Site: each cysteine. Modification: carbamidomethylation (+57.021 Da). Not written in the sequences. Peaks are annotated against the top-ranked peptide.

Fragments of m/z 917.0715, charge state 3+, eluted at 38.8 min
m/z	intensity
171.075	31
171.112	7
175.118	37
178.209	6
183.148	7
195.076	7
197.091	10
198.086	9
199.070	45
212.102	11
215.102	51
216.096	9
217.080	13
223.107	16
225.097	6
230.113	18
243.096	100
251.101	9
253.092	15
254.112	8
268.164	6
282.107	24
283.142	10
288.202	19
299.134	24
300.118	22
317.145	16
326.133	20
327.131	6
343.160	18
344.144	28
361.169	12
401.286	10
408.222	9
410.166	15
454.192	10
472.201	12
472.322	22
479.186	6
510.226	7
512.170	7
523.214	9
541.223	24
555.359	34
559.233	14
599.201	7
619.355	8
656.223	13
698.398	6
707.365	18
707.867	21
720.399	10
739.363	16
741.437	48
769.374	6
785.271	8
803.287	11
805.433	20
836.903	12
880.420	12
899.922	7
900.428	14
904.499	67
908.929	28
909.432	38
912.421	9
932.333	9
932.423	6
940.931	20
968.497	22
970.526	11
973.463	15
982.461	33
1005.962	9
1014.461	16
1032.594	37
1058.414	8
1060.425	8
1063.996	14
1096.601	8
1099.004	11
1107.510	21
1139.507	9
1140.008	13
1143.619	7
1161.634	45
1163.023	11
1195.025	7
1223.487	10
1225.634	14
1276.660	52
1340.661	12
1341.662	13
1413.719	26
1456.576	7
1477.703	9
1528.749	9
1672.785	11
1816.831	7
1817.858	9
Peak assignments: 243.096 -> b_2, 904.499 -> y_7-CH4SO, 1276.660 -> y_10-CH4SO, 215.102 -> a_2, 741.437 -> y_6-CH4SO, 1161.634 -> y_9-CH4SO, 909.432 -> y_16-CH4SO²⁺+i, 175.118 -> y_1, 1032.594 -> y_8-CH4SO, 555.359 -> y_5-CH4SO, 982.461 -> y_17-CH4SO²⁺, 908.929 -> y_16-CH4SO²⁺, 344.144 -> b_3, 1413.719 -> y_11-CH4SO, 541.223 -> b_5-H2O, 299.134 -> internal TQS-H2O, 968.497 -> y_7, 472.322 -> y_4, 1107.510 -> y_19-CH4SO²⁺, 707.867 -> y_11-CH4SO²⁺+i, 805.433 -> y_6, 940.931 -> y_16²⁺, 326.133 -> b_3-H2O, 288.202 -> y_2, 707.365 -> y_11-CH4SO²⁺, 1014.461 -> y_17²⁺, 317.145 -> internal TQS, 739.363 -> y_11²⁺, 559.233 -> b_5, 1225.634 -> y_9, 1140.008 -> y_19²⁺+i, 1341.662 -> y_10+i, 1340.661 -> y_10, 472.201 -> b_4, 880.420 -> y_15-CH4SO²⁺, 454.192 -> b_4-H2O, 401.286 -> y_3, 912.421 -> y_15²⁺, 1528.749 -> y_12-CH4SO, 1139.507 -> y_19²⁺, 1096.601 -> y_8, 619.355 -> y_5, 510.226 -> internal HDEK, 1195.025 -> y_20-NH3²⁺, 932.423 -> y_16-NH3²⁺
Call: (+26.02)-TDTQSYFGSGSDHDEKYWM(+15.99)ALLR - 0.85
Modified residues: an acetaldehyde adduct on the N-terminus and oxidation on M19
Monoisotopic mass: 2748.2126 Da
Backbone bonds with an ion: 18 of 22
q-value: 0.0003
Organism: Flavobacterium johnsoniae
Residues whose order the peaks leave open: T1-D2, S9-D12

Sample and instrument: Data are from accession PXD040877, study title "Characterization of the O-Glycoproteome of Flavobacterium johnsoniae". Origin (species): Flavobacterium johnsoniae UW101. Sample conditions: strain: UW101; material: soluble fraction; extract: SDS-PAGE gel bands, trypsin digest. Proteins were subjected to digestion with trypsin. Instrument of acquisition: Orbitrap Fusion Lumos.